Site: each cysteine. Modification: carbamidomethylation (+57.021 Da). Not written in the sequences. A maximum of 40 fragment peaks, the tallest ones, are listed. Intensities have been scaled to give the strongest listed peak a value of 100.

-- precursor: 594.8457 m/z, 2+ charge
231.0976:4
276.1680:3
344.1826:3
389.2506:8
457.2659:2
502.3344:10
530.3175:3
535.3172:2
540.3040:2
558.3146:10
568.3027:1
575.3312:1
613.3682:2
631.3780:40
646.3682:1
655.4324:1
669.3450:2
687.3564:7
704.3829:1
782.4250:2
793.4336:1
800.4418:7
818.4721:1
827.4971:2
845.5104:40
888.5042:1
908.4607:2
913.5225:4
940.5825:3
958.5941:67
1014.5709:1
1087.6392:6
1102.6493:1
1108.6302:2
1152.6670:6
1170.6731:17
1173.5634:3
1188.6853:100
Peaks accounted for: 276.1680: y2 +TR, 389.2506: y3 +L, 502.3344: y4 +L, 631.3780: y5 +E, 845.5104: y6 +K[+86.0368], 958.5941: y7 +L, 1087.6392: y8 +E, 231.0976: b2 +TE, 344.1826: b3 +L, 558.3146: b4 +K[+86.0368], 687.3564: b5 +E, 800.4418: b6 +L, 913.5225: b7 +L, 457.2659: b7(2+), 1014.5709: b8 +T, 613.3682: y5-H2O, 827.4971: y6-H2O, 940.5825: y7-H2O, 535.3172: y8-H2O(2+), 540.3040: b4-H2O, 669.3450: b5-H2O, 782.4250: b6-H2O, 530.3175: a4, 1188.6853: p
Candidates, best first:
- TELK[+86.0368]ELLTR (prob. 90%)
Modified residues: hydroxyisobutyrylation on K4
Theoretical neutral mass: 1187.6762 Da
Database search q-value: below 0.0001
Precursor neutral mass: 1187.677 Da
Residues the ladder does not order: none

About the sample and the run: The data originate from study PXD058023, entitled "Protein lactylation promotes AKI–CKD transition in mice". The origin of the sample is Mus musculus. Sample details: material: kidney. Proteins were digested with trypsin. The instrument used was timsTOF Pro. These are deconvoluted peaks, so an ion of higher charge, the precursor included, can appear at its 1+ m/z.